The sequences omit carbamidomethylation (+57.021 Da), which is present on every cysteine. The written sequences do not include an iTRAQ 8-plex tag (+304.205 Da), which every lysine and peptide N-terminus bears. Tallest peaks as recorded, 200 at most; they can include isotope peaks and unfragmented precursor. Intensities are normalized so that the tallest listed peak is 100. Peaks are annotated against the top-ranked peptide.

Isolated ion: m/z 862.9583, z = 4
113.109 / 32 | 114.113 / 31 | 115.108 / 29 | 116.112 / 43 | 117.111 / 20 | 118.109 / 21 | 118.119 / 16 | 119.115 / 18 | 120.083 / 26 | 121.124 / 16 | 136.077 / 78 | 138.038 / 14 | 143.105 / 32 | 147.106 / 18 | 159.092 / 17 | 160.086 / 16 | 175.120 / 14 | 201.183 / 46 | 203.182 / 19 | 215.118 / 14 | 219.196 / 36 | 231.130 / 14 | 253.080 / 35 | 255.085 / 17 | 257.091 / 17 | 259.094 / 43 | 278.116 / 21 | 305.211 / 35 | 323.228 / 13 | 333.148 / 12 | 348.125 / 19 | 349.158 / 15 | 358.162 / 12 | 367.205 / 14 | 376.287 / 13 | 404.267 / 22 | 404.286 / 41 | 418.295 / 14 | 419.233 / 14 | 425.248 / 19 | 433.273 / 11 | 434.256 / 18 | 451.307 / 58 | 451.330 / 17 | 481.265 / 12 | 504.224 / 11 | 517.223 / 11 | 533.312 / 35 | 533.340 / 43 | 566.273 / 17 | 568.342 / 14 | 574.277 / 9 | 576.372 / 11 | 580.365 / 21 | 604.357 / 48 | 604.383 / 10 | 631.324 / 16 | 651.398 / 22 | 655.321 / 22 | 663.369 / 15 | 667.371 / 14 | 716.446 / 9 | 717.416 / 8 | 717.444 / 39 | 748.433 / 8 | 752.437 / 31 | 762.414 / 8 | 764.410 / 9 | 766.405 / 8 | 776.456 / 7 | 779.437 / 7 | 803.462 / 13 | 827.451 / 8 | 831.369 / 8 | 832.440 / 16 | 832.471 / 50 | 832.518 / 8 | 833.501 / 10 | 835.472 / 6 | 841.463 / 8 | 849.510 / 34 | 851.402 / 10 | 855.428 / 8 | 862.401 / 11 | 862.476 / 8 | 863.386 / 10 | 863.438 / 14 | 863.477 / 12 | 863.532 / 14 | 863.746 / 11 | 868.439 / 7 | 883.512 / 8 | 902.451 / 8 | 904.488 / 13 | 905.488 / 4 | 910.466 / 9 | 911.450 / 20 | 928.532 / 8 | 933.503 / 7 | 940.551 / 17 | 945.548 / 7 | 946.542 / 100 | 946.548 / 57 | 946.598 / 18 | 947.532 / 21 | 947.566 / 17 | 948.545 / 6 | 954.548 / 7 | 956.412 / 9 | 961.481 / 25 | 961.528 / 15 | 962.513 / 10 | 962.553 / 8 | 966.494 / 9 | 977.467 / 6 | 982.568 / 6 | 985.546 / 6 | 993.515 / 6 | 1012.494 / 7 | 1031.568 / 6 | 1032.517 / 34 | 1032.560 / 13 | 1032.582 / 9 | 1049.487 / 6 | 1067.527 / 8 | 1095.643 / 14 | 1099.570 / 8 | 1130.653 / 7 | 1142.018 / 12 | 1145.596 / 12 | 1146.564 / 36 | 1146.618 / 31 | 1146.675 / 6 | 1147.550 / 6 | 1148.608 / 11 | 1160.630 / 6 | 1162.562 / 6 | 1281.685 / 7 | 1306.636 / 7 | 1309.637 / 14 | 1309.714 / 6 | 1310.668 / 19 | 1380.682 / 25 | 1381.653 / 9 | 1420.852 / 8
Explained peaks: 580.365 is y(2) +EK, 651.398 is y(3) +A, 752.437 is y(4) +T, 849.510 is y(5) +P, 425.248 is y(5)^2+, 946.548 is y(6) +P, 1130.653 is y(8) +AL, 404.286 is b(1) +V, 604.357 is b(3) +EA, 717.444 is b(4) +I, 832.471 is b(5) +D, 961.528 is b(6) +E, 1032.560 is b(7) +A, 1309.637 is b(9) +NY, 1380.682 is b(10) +A, 928.532 is y(6)-18, 376.287 is a(1), 576.372 is a(3), 358.162 is int. IDE, 136.077 is Imm-Y, 305.211 is intact tag, 113.109 is reporter, 114.113 is reporter, 115.108 is reporter, 116.112 is reporter, 117.111 is reporter, 118.109 is reporter, 118.119 is reporter, 119.115 is reporter
Hits: {"VEAIDEANYAYNYSVVGGVALPPTAEK": "near certain"}
Mods: only the fixed ones
Chemical formula: C142[13C]14H242N36[15N]2O49
Mass error: +0.5 ppm
Matched intensity: 32%
Bonds covered: 14 of 26
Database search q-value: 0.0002
Neutral mass: 3447.804 Da
Residues the ladder does not order: E2-A3, N8-Y9, Y11-V19, A20-L21, E26-K27

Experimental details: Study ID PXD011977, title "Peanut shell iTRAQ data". Sampled organism(s): Arachis hypogaea. Recorded for this sample: run type: fraction series; material: shell; extract: high-pH reversed-phase peptide fraction; itraq channels: mixed treatment conditions. Cleaved with trypsin. Spectrometer: TripleTOF 5600.